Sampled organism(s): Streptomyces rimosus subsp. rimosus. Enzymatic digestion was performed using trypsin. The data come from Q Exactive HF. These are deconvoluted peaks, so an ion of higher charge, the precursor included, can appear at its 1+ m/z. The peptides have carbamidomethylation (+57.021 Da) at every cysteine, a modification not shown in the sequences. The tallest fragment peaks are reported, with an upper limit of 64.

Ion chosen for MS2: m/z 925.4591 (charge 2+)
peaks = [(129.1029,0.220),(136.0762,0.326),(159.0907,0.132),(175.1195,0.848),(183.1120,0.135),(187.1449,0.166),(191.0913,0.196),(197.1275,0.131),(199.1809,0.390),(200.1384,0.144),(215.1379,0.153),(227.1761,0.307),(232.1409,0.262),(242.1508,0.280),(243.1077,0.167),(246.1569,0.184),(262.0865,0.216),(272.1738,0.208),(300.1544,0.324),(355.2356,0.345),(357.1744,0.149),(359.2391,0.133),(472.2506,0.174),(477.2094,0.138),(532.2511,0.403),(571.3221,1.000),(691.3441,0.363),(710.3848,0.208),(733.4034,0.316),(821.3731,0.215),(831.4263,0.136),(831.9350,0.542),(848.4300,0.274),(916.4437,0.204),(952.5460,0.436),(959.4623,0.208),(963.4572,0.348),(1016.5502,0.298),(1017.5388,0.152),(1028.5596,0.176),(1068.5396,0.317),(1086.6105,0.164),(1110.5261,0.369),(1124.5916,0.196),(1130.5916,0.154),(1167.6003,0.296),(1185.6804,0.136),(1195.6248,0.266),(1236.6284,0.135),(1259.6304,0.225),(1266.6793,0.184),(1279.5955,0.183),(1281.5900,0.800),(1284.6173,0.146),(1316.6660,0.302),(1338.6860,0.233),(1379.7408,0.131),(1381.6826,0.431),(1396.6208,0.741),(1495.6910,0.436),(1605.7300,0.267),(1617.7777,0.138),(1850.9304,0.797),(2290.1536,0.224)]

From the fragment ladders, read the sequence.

A precursor at m/z 925.4591 with charge 2+ means a neutral mass of 1848.904 Da.

y series | from C-terminus | start H2O + H+ (19.018):
y1 175.1195: +156.1017 = R
y2 246.1569: +71.0374 = A
y3 359.2391: +113.0822 = L/I
y ion 733.4034: +374.1643 = an open gap
y ion 848.4300: +115.0266 = D
y ion 963.4572: +115.0272 = D
y ion 1110.5261: +147.0689 = F
y ion 1281.5900: +171.0639 = maybe G + N; order not shown
y ion 1396.6208: +115.0308 = D
y ion 1495.6910: +99.0702 = V
Last y -> MH+ (whole peptide): 354.22 = an open gap

b series (read from the N-terminus; start 1.007, a proton):
b2 227.1761: +226.1688 = maybe L/I + L/I
b3 355.2356: +128.0595 = Q

What the steps support is <gap 226.1688>QVD<gap 171.0639>FDD<gap 374.1643>LAR; they leave the rest open. L stands for leucine or isoleucine, which have the same mass.

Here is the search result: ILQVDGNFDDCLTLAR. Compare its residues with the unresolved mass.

226.1688 Da is IL, whose residues add up to 226.168.
171.0639 Da is GN, whose residues add up to 171.064.
374.1643 Da is C(cam)LT, whose residues add up to 374.162.
Total: 1848.904 Da calculated, 1848.904 Da from the precursor.

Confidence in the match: 0.99
Labelled peaks:
| m/z | ion |
|---|---|
| 175.1195 | y1+ |
| 199.1809 | a2+ |
| 227.1761 | b2+ |
| 246.1569 | y2+ |
| 355.2356 | b3+ |
| 359.2391 | y3+ |
| 733.4034 | y6+ |
| 848.4300 | y7+ |
| 963.4572 | y8+ |
| 1110.5261 | y9+ |
| 1281.5900 | y11+ |
| 1396.6208 | y12+ |
| 1495.6910 | y13+ |
| 1605.7300 | y14-H2O+ |